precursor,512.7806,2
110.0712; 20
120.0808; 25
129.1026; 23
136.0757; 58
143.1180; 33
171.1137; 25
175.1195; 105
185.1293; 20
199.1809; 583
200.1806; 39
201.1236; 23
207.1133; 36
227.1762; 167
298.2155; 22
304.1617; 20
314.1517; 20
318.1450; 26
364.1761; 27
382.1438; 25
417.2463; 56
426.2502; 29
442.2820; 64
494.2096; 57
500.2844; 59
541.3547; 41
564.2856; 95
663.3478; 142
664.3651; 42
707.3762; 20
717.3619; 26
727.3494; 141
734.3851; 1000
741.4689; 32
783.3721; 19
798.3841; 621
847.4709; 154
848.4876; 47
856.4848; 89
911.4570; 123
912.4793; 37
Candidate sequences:
1) IIAYM[Oxidation]IER (99%)
Modified residues: oxidation on M5 | Theoretical neutral mass: 1023.5423 Da | Precursor error: +4.2 ppm | Intensity explained: 82% | Bonds covered: 7 of 7 | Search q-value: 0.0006 | Residues whose order the peaks leave open: none
Fragment annotation:
110.0712; 20 <unassigned>
120.0808; 25 <unassigned>
129.1026; 23 <unassigned>
136.0757; 58 <immonium Y>
143.1180; 33 <unassigned>
171.1137; 25 <unassigned>
175.1195; 105 <y1>
185.1293; 20 <int(IA)>
199.1809; 583 <a2>
200.1806; 39 <unassigned>
201.1236; 23 <unassigned>
207.1133; 36 <unassigned>
227.1762; 167 <b2>
298.2155; 22 <b3>
304.1617; 20 <y2>
314.1517; 20 <unassigned>
318.1450; 26 <unassigned>
364.1761; 27 <y5++>
382.1438; 25 <int(AYM[Oxidation])>
417.2463; 56 <y3>
426.2502; 29 <unassigned>
442.2820; 64 <unassigned>
494.2096; 57 <unassigned>
500.2844; 59 <y4-CH4SO>
541.3547; 41 <unassigned>
564.2856; 95 <y4>
663.3478; 142 <y5-CH4SO>
664.3651; 42 <unassigned>
707.3762; 20 <unassigned>
717.3619; 26 <unassigned>
727.3494; 141 <y5>
734.3851; 1000 <y6-CH4SO>
741.4689; 32 <unassigned>
783.3721; 19 <unassigned>
798.3841; 621 <y6>
847.4709; 154 <y7-CH4SO>
848.4876; 47 <unassigned>
856.4848; 89 <unassigned>
911.4570; 123 <y7>
912.4793; 37 <unassigned>

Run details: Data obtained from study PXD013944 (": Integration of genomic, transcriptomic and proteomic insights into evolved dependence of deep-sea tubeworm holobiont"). Experimental condition: organism: Paraescarpia echinospica with endosymbiont; material: trophosome; setting: deep-sea cold seep. The protease used was trypsin. MS/MS acquired on LTQ Orbitrap.